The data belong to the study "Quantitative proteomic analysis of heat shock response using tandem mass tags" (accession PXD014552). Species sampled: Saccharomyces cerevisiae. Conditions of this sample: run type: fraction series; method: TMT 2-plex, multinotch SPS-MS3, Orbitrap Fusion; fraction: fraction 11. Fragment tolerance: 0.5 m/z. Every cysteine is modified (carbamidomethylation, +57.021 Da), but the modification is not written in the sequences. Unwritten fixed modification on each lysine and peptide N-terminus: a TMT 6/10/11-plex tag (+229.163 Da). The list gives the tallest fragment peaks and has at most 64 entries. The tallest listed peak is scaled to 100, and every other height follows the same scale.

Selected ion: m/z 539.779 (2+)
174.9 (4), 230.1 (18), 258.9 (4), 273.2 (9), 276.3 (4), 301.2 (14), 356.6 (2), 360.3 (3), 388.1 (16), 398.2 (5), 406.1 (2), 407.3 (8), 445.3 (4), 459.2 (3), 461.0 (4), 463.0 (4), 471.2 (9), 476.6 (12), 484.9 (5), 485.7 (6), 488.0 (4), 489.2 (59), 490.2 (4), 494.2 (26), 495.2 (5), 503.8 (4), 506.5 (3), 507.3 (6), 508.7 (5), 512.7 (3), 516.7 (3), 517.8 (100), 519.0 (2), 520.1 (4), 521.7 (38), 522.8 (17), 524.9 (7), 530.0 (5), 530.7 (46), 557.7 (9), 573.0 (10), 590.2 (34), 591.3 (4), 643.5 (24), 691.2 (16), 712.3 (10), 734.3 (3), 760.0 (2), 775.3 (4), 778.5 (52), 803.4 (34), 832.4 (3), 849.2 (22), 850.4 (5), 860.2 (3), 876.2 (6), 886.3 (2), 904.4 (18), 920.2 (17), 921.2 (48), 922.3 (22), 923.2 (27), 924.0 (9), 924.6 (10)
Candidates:
- ASTPGCTR: very strong, 99%
Modified residues: only the fixed ones | Theoretical neutral mass: 1077.5440 Da | Explained intensity: 40% | Bond coverage: 6 of 7 | Protein: Peroxiredoxin DOT5 (DOT5, P40553) | Order taken from the database: P4-G5
What each peak is: y1 at 174.9, y2 at 276.3, y5 at 590.2, y6 at 691.2, y7 at 778.5, b1 at 301.2, b2 at 388.1, b3 at 489.2, b5 at 643.5, b6 at 803.4, b7 at 904.4, b3-18 at 471.2, b7-18 at 886.3, a1 at 273.2, a2 at 360.3, parent-18^2 at 530.7, b3 iso1 at 490.2, y5 iso1 at 591.3